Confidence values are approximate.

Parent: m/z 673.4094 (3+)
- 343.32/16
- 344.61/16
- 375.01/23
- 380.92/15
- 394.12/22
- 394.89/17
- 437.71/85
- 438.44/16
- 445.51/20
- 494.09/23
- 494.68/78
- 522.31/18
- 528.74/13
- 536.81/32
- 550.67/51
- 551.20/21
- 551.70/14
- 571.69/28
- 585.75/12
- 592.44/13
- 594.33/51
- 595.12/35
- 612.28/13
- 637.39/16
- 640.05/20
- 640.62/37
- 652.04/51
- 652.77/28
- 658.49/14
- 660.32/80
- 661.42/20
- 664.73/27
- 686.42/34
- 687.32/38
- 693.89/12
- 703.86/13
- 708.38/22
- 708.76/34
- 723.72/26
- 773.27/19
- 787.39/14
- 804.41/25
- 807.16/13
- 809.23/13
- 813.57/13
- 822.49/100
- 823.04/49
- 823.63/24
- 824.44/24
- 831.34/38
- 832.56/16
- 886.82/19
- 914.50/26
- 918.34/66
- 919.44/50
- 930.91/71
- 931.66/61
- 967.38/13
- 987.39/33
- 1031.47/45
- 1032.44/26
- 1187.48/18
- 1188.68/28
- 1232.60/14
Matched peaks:
375.01	y3 +LSR
831.34	y8
918.34	y9 +S
1031.47	y10 +I
344.61	b2^2 +[+229.1629]-K[+229.1629]T
787.39	b3 +V
394.12	b3^2
437.71	b4^2 +S
987.39	b5 +I
550.67	b6^2 +I
594.33	b7^2 +S
708.76	b10^2 +GGN
822.49	b12^2 +ID
813.57	b12-H2O^2
660.32	a2
1032.44	y10 M+1
Shortlist:
1) [+229.1629]-K[+229.1629]TVSIISGGNIDLSR - 0.99
PTMs: a TMT 6/10/11-plex tag on the N-terminus and a TMT 6/10/11-plex tag on K1 | Calculated monoisotopic mass: 2017.1937 Da | Precursor mass error: +6.3 ppm | Bond coverage: 8 of 14 | From protein: L-threonine dehydratase catabolic TdcB (tdcB, P0AGF8) | Location: 305-319 | Species: Escherichia coli | Neutral mass: 2017.206 Da | Residues the ladder does not order: K1-T2, G8-N10, I11-D12, L13-R15

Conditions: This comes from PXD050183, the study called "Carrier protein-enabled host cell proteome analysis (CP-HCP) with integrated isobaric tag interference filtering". The sample material stems from Escherichia coli. Sample details: strain: DH5-alpha; material: cell lysate digest; medium: LB broth. The digestion used trypsin. Data were collected with CID fragmentation on Orbitrap Fusion. Fragments were measured at unit resolution, so match them within 0.5 m/z.